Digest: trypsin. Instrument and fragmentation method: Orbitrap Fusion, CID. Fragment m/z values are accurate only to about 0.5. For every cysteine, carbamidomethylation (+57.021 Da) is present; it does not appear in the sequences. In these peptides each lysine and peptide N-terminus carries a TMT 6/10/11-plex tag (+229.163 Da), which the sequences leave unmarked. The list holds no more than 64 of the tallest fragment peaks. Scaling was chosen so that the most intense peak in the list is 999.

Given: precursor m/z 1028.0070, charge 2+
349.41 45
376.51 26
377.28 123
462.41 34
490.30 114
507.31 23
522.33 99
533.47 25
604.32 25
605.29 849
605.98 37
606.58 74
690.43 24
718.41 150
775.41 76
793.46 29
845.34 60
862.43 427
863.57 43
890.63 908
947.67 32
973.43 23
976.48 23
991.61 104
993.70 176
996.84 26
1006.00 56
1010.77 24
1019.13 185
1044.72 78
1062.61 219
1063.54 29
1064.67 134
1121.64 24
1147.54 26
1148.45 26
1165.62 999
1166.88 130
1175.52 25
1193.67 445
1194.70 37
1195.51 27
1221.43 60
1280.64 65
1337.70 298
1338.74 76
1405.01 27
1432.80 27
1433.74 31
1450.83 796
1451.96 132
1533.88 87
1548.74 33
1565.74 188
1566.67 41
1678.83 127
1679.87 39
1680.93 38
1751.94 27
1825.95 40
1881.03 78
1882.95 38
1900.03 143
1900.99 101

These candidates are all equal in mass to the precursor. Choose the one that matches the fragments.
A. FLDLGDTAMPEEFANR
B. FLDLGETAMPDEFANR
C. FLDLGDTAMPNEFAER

FLDLGDTAMPNEFAER, choice C. Matched ions (b and y): 21 for A, 14 for B and 24 for C.

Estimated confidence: almost certain
Assigned peaks:
| m/z | ion |
|---|---|
| 1165.62 | y10 |
| 890.63 | b6 |
| 605.29 | b3 |
| 1450.83 | y13 |
| 1193.67 | b9 |
| 862.43 | y7 |
| 1337.70 | y12 |
| 1062.61 | b8 |
| 1565.74 | y14 |
| 1019.13 | prec-H2O++ |
| 993.70 | y8 |
| 718.41 | b4 |
| 1064.67 | y9 |
| 1451.96 | y13 13C |
| 1678.83 | y15 |
| 377.28 | b1 |
| 490.30 | b2 |
| 991.61 | b7 |
| 522.33 | y4 |
| 1533.88 | b12 |
| 1044.72 | b8-H2O |
| 1881.03 | b15 |
| 1338.74 | y12 13C |
| 775.41 | b5 |
| 1280.64 | y11 |
| 845.34 | y7-NH3 |
| 349.41 | a1 |
| 863.57 | y7 13C |
| 1566.67 | y14 13C |
| 1679.87 | y15 13C |
| 1194.70 | b9 13C |
| 462.41 | a2 |
| 1548.74 | y14-NH3 |
| 1433.74 | y13-NH3 |
| 1063.54 | b8 13C |
| 1432.80 | y13-H2O |
| 1405.01 | b11 |
| 1751.94 | b14 |
| 1147.54 | y10-H2O |
| 1175.52 | b9-H2O |
| 690.43 | a4 |
| 973.43 | b7-H2O |
| 976.48 | y8-NH3 |